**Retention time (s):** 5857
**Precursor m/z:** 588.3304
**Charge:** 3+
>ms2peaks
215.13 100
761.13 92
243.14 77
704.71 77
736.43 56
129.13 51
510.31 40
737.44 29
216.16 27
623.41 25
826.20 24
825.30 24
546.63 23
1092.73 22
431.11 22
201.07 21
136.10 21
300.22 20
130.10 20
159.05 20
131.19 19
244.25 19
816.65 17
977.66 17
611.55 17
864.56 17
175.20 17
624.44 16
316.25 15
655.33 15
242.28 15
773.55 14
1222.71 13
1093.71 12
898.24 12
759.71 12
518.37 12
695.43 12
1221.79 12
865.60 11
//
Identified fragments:
y1: 175.20
y4: 510.31
y5: 623.41
y6: 736.43
y7: 864.56
y8: 977.66
y9: 1092.73
y10: 1221.79
y10++: 611.55
y11++: 704.71
y12++: 761.13
y13++: 825.30
b2: 243.14
y11-H2O++: 695.43
y13-H2O++: 816.65
a2: 215.13
immonium W: 159.05
y6 isotope: 737.44
y7 isotope: 865.60
y9 isotope: 1093.71
Assignment: LEIWEDLKIISFTR
Confidence: 99%
Alternatives: none
Calculated mass: 1761.9665 Da
Error: +1.6 ppm
Share of listed intensity explained: 64%
Cleavages seen: 11 of 13
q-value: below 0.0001
Protein match: Peroxisomal biogenesis factor 3 (PEX3, P56589)
Residues: 101-114
Observed mass: 1761.969 Da
Residues the ladder does not order: S11-T13

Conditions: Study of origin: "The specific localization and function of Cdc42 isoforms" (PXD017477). The sample analysed here came from Homo sapiens. Sample details: strain: HEK; material: cell lysate; extract: GFP-Trap immunoprecipitation, on-bead trypsin/LysC digest; time: 2 days after transfection. Peptides were generated by digestion with trypsin. Measured on Orbitrap Fusion (HCD). Fragments were measured at unit resolution, so match them within 0.5 m/z.